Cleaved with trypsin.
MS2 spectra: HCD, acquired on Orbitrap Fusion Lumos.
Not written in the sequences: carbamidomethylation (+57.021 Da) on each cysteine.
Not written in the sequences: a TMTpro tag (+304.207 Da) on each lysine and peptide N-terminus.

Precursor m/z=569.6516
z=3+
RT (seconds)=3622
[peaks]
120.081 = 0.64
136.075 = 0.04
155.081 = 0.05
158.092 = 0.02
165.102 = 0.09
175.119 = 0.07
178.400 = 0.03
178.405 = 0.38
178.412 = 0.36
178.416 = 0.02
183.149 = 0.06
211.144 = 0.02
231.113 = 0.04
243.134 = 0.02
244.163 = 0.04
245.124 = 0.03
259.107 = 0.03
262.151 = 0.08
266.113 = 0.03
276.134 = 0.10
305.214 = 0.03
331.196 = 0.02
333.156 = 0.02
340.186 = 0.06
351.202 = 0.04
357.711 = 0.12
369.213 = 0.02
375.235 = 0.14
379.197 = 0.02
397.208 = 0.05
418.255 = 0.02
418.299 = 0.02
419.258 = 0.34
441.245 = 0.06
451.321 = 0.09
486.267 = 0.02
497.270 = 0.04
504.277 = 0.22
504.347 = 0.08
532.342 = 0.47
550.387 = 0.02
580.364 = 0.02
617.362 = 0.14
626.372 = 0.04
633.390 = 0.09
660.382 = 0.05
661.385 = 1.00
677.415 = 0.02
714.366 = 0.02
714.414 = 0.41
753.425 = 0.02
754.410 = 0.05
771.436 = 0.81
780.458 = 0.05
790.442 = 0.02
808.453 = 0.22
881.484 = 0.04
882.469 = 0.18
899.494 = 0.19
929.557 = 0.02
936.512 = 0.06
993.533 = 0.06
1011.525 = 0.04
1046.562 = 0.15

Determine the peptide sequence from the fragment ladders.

Neutral precursor mass: 1705.933 Da, from m/z 569.6516 at charge 3+.

y ladder (C-terminus first), start = water + proton (19.018):
y1 175.119: +156.101 = R
y2 262.151: +87.032 = S
y3 375.235: +113.084 = L/I
y4 504.277: +129.042 = E
y5 617.362: +113.085 = L/I
y6 714.414: +97.052 = P
y7 771.436: +57.022 = G
y8 899.494: +128.058 = Q
y9 1046.562: +147.068 = F
How far from the last y ion to MH+? 660.38 = unidentified residues

b ladder from the N-terminus, baseline proton = 1.007:
b1 419.258: +418.251 = N with the terminal +304.21
b2 532.342: +113.084 = L/I
b3 661.385: +129.043 = E
b4 808.453: +147.068 = F
b5 936.512: +128.059 = Q
b6 993.533: +57.021 = G

matched_peptide = NLEFQGPLEISR; calculated_mass = 1705.932 Da. The mass differences alone cannot distinguish L from I.

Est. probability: 0.99
Fragment ions: F immonium (120.08) | int. GP (155.08) | y1-NH3 (158.09) | y1 (175.12) | int. PL-CO (183.15) | int. PL (211.14) | int. LE (243.13) | y2-NH3 (245.12) | y2 (262.15) | int. FQ (276.13) | tag ion (305.21) | int. FQG (333.16) | int. PLE (340.19) | y6²⁺ (357.71) | y3 (375.24) | int. GPLE (397.21) | b1 (419.26) | y8-H2O²⁺ (441.25) | y4-H2O (486.27) | y4 (504.28) | a2 (504.35) | b2 (532.34) | y5 (617.36) | a3 (633.39) | b3 (661.39) | y6 (714.41) | y7-H2O (753.43) | y7-NH3 (754.41) | y7 (771.44) | a4 (780.46) | b4-H2O (790.44) | b4 (808.45) | y8-H2O (881.48) | y8-NH3 (882.47) | y8 (899.49) | b5 (936.51) | b6 (993.53) | y9 (1046.56)